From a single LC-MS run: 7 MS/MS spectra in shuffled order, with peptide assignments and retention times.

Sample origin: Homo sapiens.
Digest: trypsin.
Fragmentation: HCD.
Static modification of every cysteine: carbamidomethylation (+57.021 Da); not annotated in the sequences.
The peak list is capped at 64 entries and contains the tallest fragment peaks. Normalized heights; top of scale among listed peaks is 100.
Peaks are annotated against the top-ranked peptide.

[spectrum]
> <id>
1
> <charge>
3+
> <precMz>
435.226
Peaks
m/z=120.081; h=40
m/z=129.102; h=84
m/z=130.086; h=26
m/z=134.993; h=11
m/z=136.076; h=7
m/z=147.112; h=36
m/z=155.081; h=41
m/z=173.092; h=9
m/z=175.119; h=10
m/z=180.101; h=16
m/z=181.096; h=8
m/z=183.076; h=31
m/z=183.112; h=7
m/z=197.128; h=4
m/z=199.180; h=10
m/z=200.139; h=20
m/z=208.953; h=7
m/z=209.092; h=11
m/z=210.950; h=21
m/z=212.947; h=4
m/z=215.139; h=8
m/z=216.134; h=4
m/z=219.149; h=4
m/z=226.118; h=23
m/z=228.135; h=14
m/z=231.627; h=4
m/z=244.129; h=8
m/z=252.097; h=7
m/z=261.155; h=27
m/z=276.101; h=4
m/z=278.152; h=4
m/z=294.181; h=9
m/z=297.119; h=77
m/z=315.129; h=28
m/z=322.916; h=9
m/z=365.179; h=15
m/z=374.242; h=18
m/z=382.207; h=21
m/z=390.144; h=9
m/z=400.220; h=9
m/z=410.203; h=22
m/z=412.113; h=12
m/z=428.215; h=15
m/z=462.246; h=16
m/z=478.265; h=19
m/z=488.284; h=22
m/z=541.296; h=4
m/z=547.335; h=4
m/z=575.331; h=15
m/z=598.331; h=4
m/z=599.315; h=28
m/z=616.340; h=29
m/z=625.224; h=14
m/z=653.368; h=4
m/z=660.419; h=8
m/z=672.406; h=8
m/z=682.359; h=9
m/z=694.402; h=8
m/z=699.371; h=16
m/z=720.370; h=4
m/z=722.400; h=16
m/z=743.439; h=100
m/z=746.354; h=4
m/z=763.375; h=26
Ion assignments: 147.112: y1, 261.155: y2, 374.242: y3, 488.284: y4, 616.340: y5, 763.375: y6, 315.129: b3, 428.215: b4, 541.296: b5, 129.102: y1-H2O, 130.086: y1-NH3, 244.129: y2-NH3, 599.315: y5-NH3, 746.354: y6-NH3, 183.076: b2-H2O, 297.119: b3-H2O, 410.203: b4-H2O, 173.092: a2, 400.220: a4, 390.144: int M(ox)QN
Suggested sequence: EANLLM(ox)QNLNK
Est. probability: 99%
Recorded at 39.8 min

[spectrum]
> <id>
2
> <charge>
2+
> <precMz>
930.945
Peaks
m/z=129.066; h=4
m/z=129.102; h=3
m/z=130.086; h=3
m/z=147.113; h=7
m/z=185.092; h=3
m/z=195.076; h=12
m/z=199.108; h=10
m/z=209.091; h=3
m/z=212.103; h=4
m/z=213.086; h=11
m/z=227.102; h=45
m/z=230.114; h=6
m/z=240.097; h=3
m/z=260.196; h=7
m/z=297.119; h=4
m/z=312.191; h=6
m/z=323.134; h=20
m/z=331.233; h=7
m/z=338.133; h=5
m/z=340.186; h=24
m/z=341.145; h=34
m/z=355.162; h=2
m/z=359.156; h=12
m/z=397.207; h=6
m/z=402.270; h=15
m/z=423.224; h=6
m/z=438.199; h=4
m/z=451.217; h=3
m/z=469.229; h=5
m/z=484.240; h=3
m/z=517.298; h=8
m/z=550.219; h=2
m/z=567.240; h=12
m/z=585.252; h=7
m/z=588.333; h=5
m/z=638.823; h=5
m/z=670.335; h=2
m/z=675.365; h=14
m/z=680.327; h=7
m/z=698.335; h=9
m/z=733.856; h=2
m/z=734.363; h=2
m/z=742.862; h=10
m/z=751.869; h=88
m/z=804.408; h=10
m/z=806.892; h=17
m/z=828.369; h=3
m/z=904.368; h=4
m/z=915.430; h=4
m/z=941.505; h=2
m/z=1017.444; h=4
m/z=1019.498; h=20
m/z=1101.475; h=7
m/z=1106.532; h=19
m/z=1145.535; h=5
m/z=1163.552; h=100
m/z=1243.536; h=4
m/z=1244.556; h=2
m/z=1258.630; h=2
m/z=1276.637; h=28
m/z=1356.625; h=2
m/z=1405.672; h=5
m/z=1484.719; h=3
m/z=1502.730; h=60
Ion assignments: 147.113: y1, 260.196: y2, 331.233: y3, 402.270: y4, 517.298: y5, 588.333: y6, 675.365: y7, 804.408: y8, 1019.498: y10, 1106.532: y11, 1163.552: y12, 1276.637: y13, 638.823: y13²⁺, 1405.672: y14, 1502.730: y15, 751.869: y15²⁺, 359.156: b3, 585.252: b5, 698.335: b6, 129.102: y1-H2O, 130.086: y1-NH3, 1145.535: y12-H2O, 1258.630: y13-H2O, 1484.719: y15-H2O, 742.862: y15-H2O²⁺, 806.892: y16-H2O²⁺, 213.086: b2-H2O, 341.145: b3-H2O, 438.199: b4-H2O, 567.240: b5-H2O, 680.327: b6-H2O, 670.335: a6, 199.108: int PE-CO, 209.091: int PE-H2O, 212.103: int TQ-H2O, 227.102: int PE, 230.114: int TQ, 340.186: int PEI, 355.162: int QPE, 397.207: int PEIG, 484.240: int PEIGS
Suggested sequence: ETQPEIGSSQESADAALK
Est. probability: 99%
Recorded at 36.6 min

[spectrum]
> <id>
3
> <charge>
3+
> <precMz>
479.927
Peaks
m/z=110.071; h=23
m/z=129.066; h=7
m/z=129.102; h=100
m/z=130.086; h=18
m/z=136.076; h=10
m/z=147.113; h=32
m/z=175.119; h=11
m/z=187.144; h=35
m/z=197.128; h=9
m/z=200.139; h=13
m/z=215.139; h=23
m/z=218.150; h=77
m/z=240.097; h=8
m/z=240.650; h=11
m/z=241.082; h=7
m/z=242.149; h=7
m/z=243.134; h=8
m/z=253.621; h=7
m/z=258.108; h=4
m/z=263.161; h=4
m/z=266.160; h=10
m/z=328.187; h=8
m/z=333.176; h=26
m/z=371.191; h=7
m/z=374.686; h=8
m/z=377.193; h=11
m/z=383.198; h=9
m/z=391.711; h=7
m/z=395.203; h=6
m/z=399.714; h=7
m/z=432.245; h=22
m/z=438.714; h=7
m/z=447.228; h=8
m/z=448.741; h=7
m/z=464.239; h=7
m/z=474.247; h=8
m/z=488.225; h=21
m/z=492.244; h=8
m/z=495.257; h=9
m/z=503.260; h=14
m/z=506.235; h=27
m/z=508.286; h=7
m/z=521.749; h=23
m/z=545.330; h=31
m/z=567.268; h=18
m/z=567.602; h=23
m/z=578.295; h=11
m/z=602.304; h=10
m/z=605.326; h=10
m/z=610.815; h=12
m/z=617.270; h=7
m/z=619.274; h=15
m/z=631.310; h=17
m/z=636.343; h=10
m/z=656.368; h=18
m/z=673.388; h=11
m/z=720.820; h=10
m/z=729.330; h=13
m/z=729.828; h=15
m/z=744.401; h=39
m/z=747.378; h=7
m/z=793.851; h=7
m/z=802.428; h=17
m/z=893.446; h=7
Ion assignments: 147.113: y1, 218.150: y2, 333.176: y3, 432.245: y4, 545.330: y5, 673.388: y6, 802.428: y7, 266.160: b2, 395.203: b3, 508.286: b4, 636.343: b5, 383.198: b6²⁺, 893.446: b7, 447.228: b7²⁺, 610.815: b10²⁺, 129.102: y1-H2O, 130.086: y1-NH3, 200.139: y2-H2O, 578.295: y10-NH3²⁺, 377.193: b3-H2O, 747.378: b6-H2O, 374.686: b6-NH3²⁺, 438.714: b7-NH3²⁺, 495.257: b8-NH3²⁺, 602.304: b10-NH3²⁺, 474.247: prec-NH3³⁺, 215.139: int EL-CO, 242.149: int LQ, 243.134: int EL, 258.108: int QQ(deam), 328.187: int LVD, 371.191: int ELQ, 110.071: Imm-H
Suggested sequence: HKELQQ(deam)QLVDAK
Est. probability: 98%
Recorded at 31.5 min

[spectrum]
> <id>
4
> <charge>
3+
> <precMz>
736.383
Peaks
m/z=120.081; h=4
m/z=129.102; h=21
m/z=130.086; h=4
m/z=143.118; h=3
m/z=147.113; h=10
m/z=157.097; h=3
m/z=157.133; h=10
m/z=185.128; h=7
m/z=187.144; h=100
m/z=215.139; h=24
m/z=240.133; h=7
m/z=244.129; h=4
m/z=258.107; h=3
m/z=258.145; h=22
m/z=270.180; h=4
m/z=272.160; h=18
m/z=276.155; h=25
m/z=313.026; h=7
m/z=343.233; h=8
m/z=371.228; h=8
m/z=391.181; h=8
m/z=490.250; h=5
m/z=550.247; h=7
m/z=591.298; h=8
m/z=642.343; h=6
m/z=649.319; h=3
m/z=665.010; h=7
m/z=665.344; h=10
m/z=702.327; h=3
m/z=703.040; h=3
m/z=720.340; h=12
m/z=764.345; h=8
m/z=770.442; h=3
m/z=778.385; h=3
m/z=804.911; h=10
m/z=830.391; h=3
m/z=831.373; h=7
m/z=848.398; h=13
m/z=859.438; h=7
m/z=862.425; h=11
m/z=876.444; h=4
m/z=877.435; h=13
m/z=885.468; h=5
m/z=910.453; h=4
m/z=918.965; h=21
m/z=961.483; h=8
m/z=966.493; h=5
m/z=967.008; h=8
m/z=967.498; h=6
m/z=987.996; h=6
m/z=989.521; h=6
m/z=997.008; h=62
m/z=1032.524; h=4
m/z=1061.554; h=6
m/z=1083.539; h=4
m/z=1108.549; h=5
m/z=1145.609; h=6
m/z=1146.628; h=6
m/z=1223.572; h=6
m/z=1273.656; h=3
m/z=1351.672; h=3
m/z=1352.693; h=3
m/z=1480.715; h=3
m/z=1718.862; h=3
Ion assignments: 147.113: y1, 276.155: y2, 391.181: y3, 490.250: y4, 591.298: y5, 720.340: y6, 848.398: y7, 961.483: y8, 1108.549: y9, 1223.572: y10, 1351.672: y11, 1480.715: y12, 804.911: y13²⁺, 862.425: y14²⁺, 918.965: y15²⁺, 997.008: y17²⁺, 665.010: y17³⁺, 215.139: b2, 272.160: b3, 371.228: b4, 966.493: b17²⁺, 129.102: y1-H2O, 130.086: y1-NH3, 258.145: y2-H2O, 702.327: y6-H2O, 830.391: y7-H2O, 831.373: y7-NH3, 910.453: y15-NH3²⁺, 987.996: y17-H2O²⁺, 187.144: a2, 343.233: a4, 157.097: int GV, 244.129: int DK, 258.107: int QE, 270.180: int IGV, 120.081: Imm-F, 665.344: y17³⁺+i
Suggested sequence: TIGVIDKEKDFLQETVDEK
Est. probability: 99%
Recorded at 51.4 min

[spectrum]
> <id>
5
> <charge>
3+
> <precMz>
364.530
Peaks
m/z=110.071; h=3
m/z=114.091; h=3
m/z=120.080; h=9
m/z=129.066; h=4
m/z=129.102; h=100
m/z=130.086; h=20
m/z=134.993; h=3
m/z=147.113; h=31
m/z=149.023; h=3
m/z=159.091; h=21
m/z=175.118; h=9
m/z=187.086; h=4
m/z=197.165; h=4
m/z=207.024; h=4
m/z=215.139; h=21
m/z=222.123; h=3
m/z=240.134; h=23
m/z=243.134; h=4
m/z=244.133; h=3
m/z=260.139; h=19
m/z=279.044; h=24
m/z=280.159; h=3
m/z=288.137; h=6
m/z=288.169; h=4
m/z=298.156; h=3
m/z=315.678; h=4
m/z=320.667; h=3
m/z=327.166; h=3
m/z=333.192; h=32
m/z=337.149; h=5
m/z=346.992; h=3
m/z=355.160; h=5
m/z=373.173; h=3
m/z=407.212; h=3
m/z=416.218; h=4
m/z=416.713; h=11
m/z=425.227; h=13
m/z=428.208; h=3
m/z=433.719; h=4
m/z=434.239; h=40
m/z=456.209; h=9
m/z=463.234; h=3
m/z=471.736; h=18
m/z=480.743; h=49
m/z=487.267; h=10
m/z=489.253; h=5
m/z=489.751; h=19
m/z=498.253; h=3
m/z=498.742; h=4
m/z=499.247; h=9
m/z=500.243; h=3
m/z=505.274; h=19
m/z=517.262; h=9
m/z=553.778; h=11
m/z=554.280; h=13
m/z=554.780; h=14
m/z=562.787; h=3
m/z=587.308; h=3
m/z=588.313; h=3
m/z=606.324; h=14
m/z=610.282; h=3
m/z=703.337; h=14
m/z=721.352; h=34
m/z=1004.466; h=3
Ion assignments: 147.113: y1, 333.192: y2, 434.239: y3, 505.274: y4, 606.324: y5, 721.352: y6, 425.227: y7²⁺, 489.751: y8²⁺, 243.134: b2, 587.308: b5, 129.102: y1-H2O, 130.086: y1-NH3, 487.267: y4-H2O, 588.313: y5-H2O, 703.337: y6-H2O, 416.218: y7-H2O²⁺, 416.713: y7-NH3²⁺, 480.743: y8-H2O²⁺, 320.667: b6-H2O²⁺, 215.139: a2, 260.139: int TW-CO, 288.137: int TW, 355.160: int EKD-H2O, 373.173: int EKD, 159.091: Imm-W
Suggested sequence: LEKDTATWK
Est. probability: 99%
Recorded at 28.6 min

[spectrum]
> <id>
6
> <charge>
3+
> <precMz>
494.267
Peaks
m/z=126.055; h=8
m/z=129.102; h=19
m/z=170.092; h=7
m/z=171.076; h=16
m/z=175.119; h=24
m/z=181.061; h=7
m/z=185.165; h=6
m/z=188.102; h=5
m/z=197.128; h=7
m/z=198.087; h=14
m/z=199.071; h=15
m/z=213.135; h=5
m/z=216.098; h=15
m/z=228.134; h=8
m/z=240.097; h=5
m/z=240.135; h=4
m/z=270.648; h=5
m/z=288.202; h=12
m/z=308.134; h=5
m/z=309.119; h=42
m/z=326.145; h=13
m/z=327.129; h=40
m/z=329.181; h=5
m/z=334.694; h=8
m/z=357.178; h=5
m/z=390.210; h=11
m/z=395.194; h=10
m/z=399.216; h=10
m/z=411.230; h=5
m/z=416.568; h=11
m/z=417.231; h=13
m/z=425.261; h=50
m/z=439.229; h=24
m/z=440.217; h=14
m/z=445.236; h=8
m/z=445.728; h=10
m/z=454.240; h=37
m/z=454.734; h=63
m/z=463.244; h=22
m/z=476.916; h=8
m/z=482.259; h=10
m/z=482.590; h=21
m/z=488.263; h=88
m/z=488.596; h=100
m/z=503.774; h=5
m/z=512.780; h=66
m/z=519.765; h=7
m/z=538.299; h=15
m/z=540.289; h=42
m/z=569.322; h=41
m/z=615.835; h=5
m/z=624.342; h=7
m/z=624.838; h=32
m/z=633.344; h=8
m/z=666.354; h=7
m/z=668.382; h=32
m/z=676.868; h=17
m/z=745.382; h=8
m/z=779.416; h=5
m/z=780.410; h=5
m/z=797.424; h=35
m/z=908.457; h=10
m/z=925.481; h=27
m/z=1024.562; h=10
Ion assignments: 175.119: y1, 288.202: y2, 425.261: y3, 213.135: y3²⁺, 540.289: y4, 270.648: y4²⁺, 668.382: y5, 334.694: y5²⁺, 797.424: y6, 399.216: y6²⁺, 925.481: y7, 463.244: y7²⁺, 1024.562: y8, 512.780: y8²⁺, 569.322: y9²⁺, 633.344: y10²⁺, 676.868: y11²⁺, 216.098: b2, 779.416: y6-H2O, 390.210: y6-H2O²⁺, 908.457: y7-NH3, 454.240: y7-H2O²⁺, 454.734: y7-NH3²⁺, 503.774: y8-H2O²⁺, 624.342: y10-H2O²⁺, 624.838: y10-NH3²⁺, 198.087: b2-H2O, 199.071: b2-NH3, 326.145: b3-H2O, 327.129: b3-NH3, 439.229: b4-H2O, 440.217: b4-NH3, 538.299: b5-H2O, 666.354: b6-H2O, 519.765: b9-H2O²⁺, 188.102: a2, 488.263: prec-H2O³⁺, 488.596: prec-NH3³⁺, 228.134: int VQ, 329.181: int SQL, 357.178: int VQE
Suggested sequence: QSQLVQEKDHLR
Est. probability: 99%
Recorded at 29.2 min

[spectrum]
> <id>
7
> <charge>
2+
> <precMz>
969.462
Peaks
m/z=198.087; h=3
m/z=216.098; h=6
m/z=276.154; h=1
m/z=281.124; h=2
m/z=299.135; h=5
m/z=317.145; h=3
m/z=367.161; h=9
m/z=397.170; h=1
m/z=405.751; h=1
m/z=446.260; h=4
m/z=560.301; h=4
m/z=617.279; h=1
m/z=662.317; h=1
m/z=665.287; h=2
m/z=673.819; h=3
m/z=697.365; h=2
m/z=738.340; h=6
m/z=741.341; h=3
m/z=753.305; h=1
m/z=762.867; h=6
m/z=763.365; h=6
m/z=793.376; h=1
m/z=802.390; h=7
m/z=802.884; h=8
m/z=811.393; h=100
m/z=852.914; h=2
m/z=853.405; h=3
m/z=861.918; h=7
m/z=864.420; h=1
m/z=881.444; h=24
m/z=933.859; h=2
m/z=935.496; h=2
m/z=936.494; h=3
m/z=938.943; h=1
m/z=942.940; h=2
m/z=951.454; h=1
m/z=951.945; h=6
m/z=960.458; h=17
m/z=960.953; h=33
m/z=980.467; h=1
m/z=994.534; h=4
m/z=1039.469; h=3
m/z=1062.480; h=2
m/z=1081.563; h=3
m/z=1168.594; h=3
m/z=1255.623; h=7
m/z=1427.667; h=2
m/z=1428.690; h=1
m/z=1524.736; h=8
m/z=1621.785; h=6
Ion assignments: 276.154: y2, 446.260: y4, 560.301: y5, 697.365: y6, 881.444: y8, 994.534: y9, 1081.563: y10, 1168.594: y11, 1255.623: y12, 1427.667: y14, 1524.736: y15, 762.867: y15²⁺, 1621.785: y16, 811.393: y16²⁺, 861.918: y17²⁺, 216.098: b2, 317.145: b3, 864.420: y8-NH3, 802.390: y16-H2O²⁺, 802.884: y16-NH3²⁺, 852.914: y17-H2O²⁺, 853.405: y17-NH3²⁺, 198.087: b2-H2O, 299.135: b3-H2O, 397.170: b4-NH3, 665.287: b7-H2O, 753.305: b8-NH3, 1039.469: b11-H2O, 960.458: prec-H2O²⁺, 960.953: prec-NH3²⁺, 367.161: int PPGD, 763.365: y15²⁺+i
Suggested sequence: QSTPPGDSSSLPSHNGLEK
Est. probability: 99%
Recorded at 32.0 min